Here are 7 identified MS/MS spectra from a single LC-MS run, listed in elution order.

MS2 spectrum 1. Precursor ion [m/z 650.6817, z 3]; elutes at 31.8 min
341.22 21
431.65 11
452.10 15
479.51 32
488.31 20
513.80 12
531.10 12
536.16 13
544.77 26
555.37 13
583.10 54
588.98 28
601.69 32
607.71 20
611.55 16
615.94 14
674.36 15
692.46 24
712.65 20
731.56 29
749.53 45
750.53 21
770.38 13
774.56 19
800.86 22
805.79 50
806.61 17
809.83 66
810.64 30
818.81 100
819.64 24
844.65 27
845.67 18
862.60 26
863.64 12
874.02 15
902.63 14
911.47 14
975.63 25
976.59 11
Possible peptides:
- ADKPHQNLAIIGHVDHGK (0.99)
Modifications: none; Molecular formula: C85H136N28O25; Protein match: Elongation factor 1-alpha (tef1a2, D4GWR0); Taxon: Haloferax volcanii; Observed mass: 1949.023 Da
Fragment ions:
818.81 y15++
583.10 b16+++ or y16-H2O+++
805.79 b15++
749.53 y7
479.51 b9-H2O++ or y9-H2O++
601.69 b11++
862.60 y8
544.77 b10++
975.63 y9 or b9
692.46 y6
750.53 y7 iso1
341.22 y3
488.31 b9++ or y9++
874.02 b16++
902.63 b17++
555.37 y5
863.64 y8 iso1

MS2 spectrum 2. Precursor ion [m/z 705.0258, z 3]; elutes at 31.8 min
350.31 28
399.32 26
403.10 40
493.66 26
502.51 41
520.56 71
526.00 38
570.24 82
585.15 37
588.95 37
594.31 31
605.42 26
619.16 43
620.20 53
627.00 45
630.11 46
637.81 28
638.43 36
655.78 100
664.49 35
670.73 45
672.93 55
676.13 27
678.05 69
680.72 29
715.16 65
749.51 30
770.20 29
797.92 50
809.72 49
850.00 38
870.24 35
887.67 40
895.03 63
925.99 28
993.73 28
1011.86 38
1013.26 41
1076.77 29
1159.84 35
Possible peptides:
- M(ox)SDKPHQNLAIIGHVDHGK (0.90)
Modifications: oxidation on M1; Molecular formula: C90H145N29O28S; Observed mass: 2112.056 Da
Fragment ions:
570.24 b10++
520.56 b14+++
588.95 y16+++
1159.84 y11
749.51 y7
770.20 y14++
350.31 b3
637.81 y12++ or b17+++

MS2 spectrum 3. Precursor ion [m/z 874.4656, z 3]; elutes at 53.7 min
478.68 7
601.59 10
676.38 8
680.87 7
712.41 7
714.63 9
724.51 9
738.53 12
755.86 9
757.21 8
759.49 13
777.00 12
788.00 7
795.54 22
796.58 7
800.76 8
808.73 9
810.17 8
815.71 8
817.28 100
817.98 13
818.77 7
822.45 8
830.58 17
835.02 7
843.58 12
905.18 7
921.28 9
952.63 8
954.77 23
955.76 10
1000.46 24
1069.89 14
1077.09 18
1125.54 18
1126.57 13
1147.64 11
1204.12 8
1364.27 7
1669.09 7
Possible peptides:
- (ac)-SDKPHQNLAIIGHVDHGKSTLVGR (0.90)
Modifications: acetylation on the N-terminus; Molecular formula: C113H185N37O35; Observed mass: 2620.375 Da
Fragment ions:
954.77 y9
1077.09 y20++
1125.54 y21++
830.58 y16++
1069.89 y10
817.98 y8
738.53 y14++
777.00 b14++
955.76 y9 iso1
800.76 y8-NH3

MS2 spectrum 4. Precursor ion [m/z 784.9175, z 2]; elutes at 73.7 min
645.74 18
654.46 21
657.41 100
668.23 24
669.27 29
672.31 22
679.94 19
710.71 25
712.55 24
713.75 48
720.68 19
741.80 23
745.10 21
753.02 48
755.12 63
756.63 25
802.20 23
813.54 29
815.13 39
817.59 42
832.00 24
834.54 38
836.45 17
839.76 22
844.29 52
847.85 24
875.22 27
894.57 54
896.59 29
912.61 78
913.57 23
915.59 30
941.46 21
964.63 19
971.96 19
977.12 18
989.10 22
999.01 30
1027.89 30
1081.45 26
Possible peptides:
- NSLALADAGVPTPNTK (0.90)
Modifications: none; Molecular formula: C67H113N19O24; Protein match: Lysine biosynthesis protein LysX (lysX, A0A558G954); Taxon: Haloferax volcanii; Observed mass: 1567.820 Da
Fragment ions:
657.41 y6
912.61 b10
894.57 b10-H2O
813.54 y8 or b9
756.63 y7 or b8
913.57 b10 iso1

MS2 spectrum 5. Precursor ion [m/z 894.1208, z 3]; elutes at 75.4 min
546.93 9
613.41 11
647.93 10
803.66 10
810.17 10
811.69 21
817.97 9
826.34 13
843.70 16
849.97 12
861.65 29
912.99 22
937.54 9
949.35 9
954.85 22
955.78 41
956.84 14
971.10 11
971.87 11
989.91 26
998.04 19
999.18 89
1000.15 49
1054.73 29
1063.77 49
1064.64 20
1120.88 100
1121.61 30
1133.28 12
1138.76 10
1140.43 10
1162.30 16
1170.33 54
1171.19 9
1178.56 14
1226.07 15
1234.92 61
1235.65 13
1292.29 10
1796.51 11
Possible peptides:
- VLEVNESSQQIDLSIKDVNEHQR (0.90)
Modifications: none; Molecular formula: C112H186N34O42; Protein match: Translation initiation factor 2 subunit alpha (eif2a, A0A558G7Y3); Taxon: Haloferax volcanii; Observed mass: 2679.341 Da
Fragment ions:
1120.88 y19++ or b20++
999.18 y17++
1234.92 y21++
1170.33 y20++
1063.77 y18++
955.78 y16++
1054.73 y18-H2O++
613.41 y10++
1138.76 y9

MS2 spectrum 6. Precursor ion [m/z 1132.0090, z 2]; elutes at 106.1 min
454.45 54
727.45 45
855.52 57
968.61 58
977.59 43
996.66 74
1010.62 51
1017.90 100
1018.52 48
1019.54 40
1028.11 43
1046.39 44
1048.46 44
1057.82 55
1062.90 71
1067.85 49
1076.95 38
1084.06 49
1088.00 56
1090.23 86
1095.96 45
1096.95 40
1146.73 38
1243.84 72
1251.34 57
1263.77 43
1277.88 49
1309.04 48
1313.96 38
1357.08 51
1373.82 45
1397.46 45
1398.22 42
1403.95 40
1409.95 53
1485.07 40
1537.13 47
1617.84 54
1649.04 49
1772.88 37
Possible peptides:
- VIWTSDSGSSSSTLQSWTYNG (0.90)
Modifications: none; Molecular formula: C98H143N25O37; Observed mass: 2262.003 Da
Fragment ions:
1243.84 y11
968.61 y8
855.52 y7
454.45 y4
727.45 y6

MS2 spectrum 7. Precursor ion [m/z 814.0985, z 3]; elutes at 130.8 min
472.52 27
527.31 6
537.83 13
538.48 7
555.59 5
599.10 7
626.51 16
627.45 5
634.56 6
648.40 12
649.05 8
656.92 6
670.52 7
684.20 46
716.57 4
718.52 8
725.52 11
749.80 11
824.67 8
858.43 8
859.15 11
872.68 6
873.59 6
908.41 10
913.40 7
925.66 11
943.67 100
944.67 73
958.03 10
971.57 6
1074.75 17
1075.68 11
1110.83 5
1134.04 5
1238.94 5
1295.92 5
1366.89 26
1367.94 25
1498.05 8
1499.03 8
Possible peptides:
- AVDGALVVVDAVEGAMPQTETVLR (0.90)
Modifications: none; Molecular formula: C105H178N28O36S; Protein match: Elongation factor 2 (fusA, A0A558GC71); Taxon: Haloferax volcanii; Observed mass: 2439.274 Da
Fragment ions:
943.67 y8
944.67 y8 iso1
684.20 b15++
472.52 y8++
1366.89 b15
1367.94 b15 iso1
1074.75 y9
626.51 b7
537.83 y9++
648.40 b14++
749.80 b16++
1075.68 y9 iso1
725.52 b8
925.66 y8-H2O
908.41 y17++
824.67 b9
1498.05 b16
718.52 y6
1499.03 b16 iso1
527.31 b6
555.59 b12++
1295.92 b14
627.45 b7 iso1
1238.94 b13

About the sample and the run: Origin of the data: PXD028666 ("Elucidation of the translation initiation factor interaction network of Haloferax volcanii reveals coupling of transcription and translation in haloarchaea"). The material is from Haloferax volcanii. Recorded for this sample: material: cytoplasmic extract, nickel affinity eluate; extract: His6-tag co-affinity isolation, tryptic digest. Peptides were produced with trypsin as the protease. Instrument used: LTQ Orbitrap Velos. Fragmentation used: CID. Fragment tolerance: 0.5 m/z.